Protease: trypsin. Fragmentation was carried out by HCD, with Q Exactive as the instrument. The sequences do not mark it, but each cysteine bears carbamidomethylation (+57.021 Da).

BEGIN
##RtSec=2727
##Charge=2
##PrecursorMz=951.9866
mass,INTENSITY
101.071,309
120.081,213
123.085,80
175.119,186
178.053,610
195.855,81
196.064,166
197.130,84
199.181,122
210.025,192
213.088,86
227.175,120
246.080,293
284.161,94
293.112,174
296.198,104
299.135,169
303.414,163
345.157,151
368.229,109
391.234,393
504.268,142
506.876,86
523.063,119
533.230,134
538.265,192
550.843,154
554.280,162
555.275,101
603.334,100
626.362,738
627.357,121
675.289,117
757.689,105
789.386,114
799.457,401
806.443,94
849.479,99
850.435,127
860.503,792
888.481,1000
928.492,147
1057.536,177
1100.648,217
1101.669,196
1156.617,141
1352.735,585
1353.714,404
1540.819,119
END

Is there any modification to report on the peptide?
The answer is no.

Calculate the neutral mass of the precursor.
Neutral mass = 2 × (m/z − 1.00728) = 1901.959 Da.

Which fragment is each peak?
y(4)+ 504.268; y(5)+ +V 603.334; y(7)+ +PV 799.457; y(8)+ +E 928.492; y(9)+ +E 1057.536; y(10)+ +V 1156.617; y(12)+ +PV 1352.735; y(14)+ +TS 1540.819; b(3)-H2O+ 345.157; b(5)-H2O+ 533.230; int(SPV) 284.161; int(PVV) 296.198; int(PVVEE) 554.280; imm. Q 101.071; imm. F 120.081

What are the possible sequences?
FSQTSPVVEEPVVVEEK
P(correct): 99%

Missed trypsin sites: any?
Missed sites: 0.